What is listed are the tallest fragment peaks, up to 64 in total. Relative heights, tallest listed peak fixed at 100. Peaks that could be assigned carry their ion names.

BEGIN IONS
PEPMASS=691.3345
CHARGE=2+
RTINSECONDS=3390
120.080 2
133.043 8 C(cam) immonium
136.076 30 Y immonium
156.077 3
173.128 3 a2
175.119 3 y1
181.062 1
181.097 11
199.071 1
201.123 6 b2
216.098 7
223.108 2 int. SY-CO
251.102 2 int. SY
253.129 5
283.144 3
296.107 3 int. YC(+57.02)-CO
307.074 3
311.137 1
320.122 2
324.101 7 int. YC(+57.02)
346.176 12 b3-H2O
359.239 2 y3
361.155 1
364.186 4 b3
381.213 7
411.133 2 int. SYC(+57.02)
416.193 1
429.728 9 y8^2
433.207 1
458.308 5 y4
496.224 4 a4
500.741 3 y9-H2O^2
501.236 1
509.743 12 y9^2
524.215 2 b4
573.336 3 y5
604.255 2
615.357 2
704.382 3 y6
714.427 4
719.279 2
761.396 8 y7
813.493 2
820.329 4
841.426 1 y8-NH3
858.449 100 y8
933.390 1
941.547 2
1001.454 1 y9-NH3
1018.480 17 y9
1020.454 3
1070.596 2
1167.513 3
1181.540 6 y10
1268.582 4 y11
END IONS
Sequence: LSYC(+57.02)PGMDVALR
Assignment confidence: 0.99
Modifications: carbamidomethylation on C4; Molecular formula: C59H96N16O18S2; Theoretical neutral mass: 1380.6530 Da; Intensity explained: 78%; Backbone bonds with an ion: 10 of 11; Protein match: Sodium/potassium-transporting ATPase subunit alpha-3 (Atp1a3, P06687); Residues: 958-969; Order not shown by the fragments: A10-L11

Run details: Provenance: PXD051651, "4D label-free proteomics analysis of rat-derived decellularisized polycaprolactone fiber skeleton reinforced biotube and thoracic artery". This one is from Rattus norvegicus. The study profiles the proteins in two decellularized rat-derived scaffolds to judge their capacity to induce vascular regeneration as vascular grafts. It compares a decellularized polycaprolactone fiber skeleton reinforced biotube with decellularized thoracic artery using label-free proteomics. Decellularized scaffolds trypsin-digested; peptides separated on EASY-nLC 1000 nano-UHPLC, NSI ionization, analysed label-free (4D) on Orbitrap Exploris 480. Sample conditions: material: decellularized polycaprolactone fiber reinforced biotube. Enzyme used for proteolysis: trypsin. The technique used to fragment the peptides was HCD.